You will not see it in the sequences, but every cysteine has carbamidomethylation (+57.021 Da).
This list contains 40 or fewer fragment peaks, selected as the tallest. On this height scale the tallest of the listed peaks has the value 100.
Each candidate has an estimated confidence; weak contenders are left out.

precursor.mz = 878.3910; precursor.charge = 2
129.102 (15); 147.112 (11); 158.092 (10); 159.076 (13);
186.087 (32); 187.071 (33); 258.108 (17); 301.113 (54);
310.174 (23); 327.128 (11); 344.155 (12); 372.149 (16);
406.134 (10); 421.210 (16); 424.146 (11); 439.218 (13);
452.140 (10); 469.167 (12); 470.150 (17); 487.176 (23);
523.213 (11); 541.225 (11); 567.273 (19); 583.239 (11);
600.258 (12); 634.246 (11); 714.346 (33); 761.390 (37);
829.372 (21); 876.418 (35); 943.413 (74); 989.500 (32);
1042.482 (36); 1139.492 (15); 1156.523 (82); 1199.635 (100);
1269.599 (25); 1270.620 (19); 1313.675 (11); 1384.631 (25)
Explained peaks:
  129.102 y1-H2O+
  147.112 y1+
  158.092 NA-CO internal
  159.076 a2+
  186.087 NA internal
  187.071 b2+
  258.108 QE internal
  301.113 b3+
  310.174 y2+
  344.155 a4+
  372.149 b4+
  421.210 y3-H2O+
  439.218 y3+
  469.167 b5-H2O+
  470.150 b5-NH3+
  487.176 b5+
  567.273 y4+
  583.239 b6-NH3+
  600.258 b6+
  714.346 y5+
  829.372 y6+
  943.413 y7+
  1042.482 y8+
  1139.492 y9-NH3+
  1156.523 y9+
  1269.599 y10+
  1384.631 y11+
Assignment: GENADINVNDFQEYK (99%)
Modified residues: none; Elemental formula: C75H110N20O29; Precursor error: -4.2 ppm; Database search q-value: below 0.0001; From protein: tRNA(Thr) (cytosine(32)-N(3))-methyltransferase (ABP140, Q08641); Taxon: Saccharomyces cerevisiae; Measured neutral mass: 1754.767 Da; Order not fixed by the main ion series: G1-E2
Likely also present: VGEASNPLLDGNNLSTR, charge 2, m/z 878.94; its peaks: y7+ 761.390, y8+ 876.418, y9+ 989.500, y11+ 1199.635, y12+ 1313.675

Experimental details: The sample analysed here came from Saccharomyces cerevisiae. Conditions of this sample: strain: S288c (ATCC 204508); material: tryptic digest of whole cells with spiked-in protein digests; spike-in mixture: sample 1. The protease here was trypsin. The fragmentation method was HCD, and the measurements were made on Q Exactive.